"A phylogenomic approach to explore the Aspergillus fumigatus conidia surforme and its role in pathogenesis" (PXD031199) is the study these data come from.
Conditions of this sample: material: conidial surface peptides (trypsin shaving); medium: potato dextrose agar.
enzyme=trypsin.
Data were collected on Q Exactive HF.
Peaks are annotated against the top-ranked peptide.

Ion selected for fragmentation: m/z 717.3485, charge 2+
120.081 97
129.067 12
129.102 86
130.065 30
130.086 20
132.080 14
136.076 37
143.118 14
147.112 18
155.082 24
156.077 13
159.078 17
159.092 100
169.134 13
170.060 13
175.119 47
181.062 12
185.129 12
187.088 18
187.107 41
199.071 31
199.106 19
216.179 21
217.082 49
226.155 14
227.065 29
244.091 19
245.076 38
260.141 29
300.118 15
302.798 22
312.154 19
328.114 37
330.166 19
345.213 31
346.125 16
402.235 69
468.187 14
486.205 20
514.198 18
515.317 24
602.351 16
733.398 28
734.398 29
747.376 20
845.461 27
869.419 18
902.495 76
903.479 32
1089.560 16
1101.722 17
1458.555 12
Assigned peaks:
129.102: y1-H2O
130.086: y1-NH3
147.112: y1
159.092: Imm-W
217.082: a2
227.065: b2-H2O
245.076: b2
328.114: b3-H2O
345.213: y3
346.125: b3
402.235: y4
514.198: b4-H2O
515.317: y5
602.351: y6
902.495: y10
Proposed sequence: EDTWGGSVSLGPTK [confident, 99%]
PTMs: none
Elemental formula: C62H96N16O23
Cleavages seen: 8 of 13
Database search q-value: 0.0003
Protein match: Uncharacterized protein (NFIA_001310, A1DJ95)
Precursor neutral mass: 1432.682 Da
Order not shown by the fragments: E1-D2, G5-V8, P12-T13